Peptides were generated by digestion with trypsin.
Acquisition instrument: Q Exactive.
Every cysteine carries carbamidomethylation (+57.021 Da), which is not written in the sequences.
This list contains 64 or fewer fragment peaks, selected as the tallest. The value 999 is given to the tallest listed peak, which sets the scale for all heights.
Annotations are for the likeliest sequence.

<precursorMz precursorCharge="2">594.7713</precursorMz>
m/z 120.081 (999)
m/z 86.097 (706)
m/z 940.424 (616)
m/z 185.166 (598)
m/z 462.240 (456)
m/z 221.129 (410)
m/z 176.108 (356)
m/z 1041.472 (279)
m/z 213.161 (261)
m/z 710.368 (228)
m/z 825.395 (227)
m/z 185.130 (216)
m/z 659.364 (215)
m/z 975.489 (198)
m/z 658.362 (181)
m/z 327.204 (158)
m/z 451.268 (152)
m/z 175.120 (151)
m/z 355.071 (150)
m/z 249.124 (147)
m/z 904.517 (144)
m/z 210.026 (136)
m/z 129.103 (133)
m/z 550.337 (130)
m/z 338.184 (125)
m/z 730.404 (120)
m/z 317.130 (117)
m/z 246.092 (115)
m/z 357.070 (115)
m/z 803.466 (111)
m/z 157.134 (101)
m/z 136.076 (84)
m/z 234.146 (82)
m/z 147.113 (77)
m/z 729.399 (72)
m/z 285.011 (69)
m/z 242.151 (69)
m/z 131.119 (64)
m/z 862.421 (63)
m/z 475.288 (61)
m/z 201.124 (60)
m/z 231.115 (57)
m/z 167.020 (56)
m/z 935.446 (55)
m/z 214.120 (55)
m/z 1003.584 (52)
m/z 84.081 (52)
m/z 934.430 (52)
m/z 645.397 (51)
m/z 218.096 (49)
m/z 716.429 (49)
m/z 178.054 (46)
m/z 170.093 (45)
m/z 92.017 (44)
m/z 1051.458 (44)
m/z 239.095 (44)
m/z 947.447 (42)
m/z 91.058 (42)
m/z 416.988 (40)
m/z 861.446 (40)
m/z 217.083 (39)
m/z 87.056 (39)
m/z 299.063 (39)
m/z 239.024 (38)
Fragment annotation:
m/z 175.120: y1
m/z 338.184: y2
m/z 451.268: y3
m/z 550.337: y4
m/z 710.368: y5
m/z 825.395: y6
m/z 940.424: y7
m/z 1041.472: y8
m/z 249.124: b2
m/z 231.115: b2-H2O
m/z 221.129: a2
m/z 185.166: int. VI-CO
m/z 213.161: int. VI
m/z 217.083: int. TD
m/z 86.097: imm(L/I)
m/z 120.081: imm(F)
m/z 136.076: imm(Y)
Best match: FTDDCVIYR
ID confidence: 0.99
Chemical formula: C52H77N13O17S
Calculated monoisotopic mass: 1187.5281 Da
Error: -0.1 ppm
Explained intensity: 53%
Backbone bonds with an ion: 8 of 8
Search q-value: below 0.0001
Precursor neutral mass: 1187.528 Da
Residues whose order the peaks leave open: none